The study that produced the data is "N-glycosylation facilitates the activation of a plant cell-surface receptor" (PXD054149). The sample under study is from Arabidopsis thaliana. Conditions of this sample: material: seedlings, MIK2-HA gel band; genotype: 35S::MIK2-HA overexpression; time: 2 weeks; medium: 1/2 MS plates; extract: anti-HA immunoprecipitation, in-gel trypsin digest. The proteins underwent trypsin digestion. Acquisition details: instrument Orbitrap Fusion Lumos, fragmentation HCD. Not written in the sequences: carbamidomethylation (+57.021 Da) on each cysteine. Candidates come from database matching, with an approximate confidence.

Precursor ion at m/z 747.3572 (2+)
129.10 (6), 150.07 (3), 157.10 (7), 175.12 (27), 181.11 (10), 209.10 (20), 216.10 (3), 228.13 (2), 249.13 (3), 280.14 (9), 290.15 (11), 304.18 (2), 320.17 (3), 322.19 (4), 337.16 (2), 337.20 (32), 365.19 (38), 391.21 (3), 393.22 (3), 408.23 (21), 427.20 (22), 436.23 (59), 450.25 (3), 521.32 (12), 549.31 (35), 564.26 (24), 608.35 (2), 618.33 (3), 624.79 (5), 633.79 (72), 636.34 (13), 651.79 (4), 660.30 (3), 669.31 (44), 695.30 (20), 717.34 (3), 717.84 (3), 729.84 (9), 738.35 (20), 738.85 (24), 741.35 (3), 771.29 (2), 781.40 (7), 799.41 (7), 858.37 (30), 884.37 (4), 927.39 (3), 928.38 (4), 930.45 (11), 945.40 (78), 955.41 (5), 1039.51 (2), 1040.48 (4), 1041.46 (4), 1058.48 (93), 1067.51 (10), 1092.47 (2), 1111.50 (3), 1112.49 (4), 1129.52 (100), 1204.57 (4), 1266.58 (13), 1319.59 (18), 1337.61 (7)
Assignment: GVAHALSYMHHDR
Estimated probability: 99%
Alternatives: n/a
Modified residues: none; Chemical formula: C64H96N22O18S; Calculated mass: 1492.6994 Da; Explained intensity: 94%; Backbone bonds with an ion: 11 of 12; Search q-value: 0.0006; Order not shown by the fragments: G1-V2
Marked peaks: 175.12 = y(1) | 290.15 = y(2) | 427.20 = y(3) | 564.26 = y(4) | 695.30 = y(5) | 858.37 = y(6) | 945.40 = y(7) | 1058.48 = y(8) | 1129.52 = y(9) | 1266.58 = y(10) | 633.79 = y(10)^2+ | 1337.61 = y(11) | 669.31 = y(11)^2+ | 157.10 = b(2) | 228.13 = b(3) | 365.19 = b(4) | 436.23 = b(5) | 549.31 = b(6) | 636.34 = b(7) | 799.41 = b(8) | 930.45 = b(9) | 1067.51 = b(10) | 1204.57 = b(11) | 1319.59 = b(12) | 660.30 = b(12)^2+ | 927.39 = y(7)-18 | 928.38 = y(7)-17 | 1041.46 = y(8)-17 | 1111.50 = y(9)-18 | 1112.49 = y(9)-17 | 624.79 = y(10)-18^2+ | 618.33 = b(7)-18 | 781.40 = b(8)-18 | 129.10 = a(2) | 337.20 = a(4) | 408.23 = a(5) | 521.32 = a(6) | 608.35 = a(7) | 1039.51 = a(10) | 738.35 = parent-18^2+ | 181.11 = int(AH-28) | 209.10 = int(AH) | 280.14 = int(AHA) | 322.19 = int(HAL) | 393.22 = int(AHAL) | 738.85 = parent-18^2+ isotope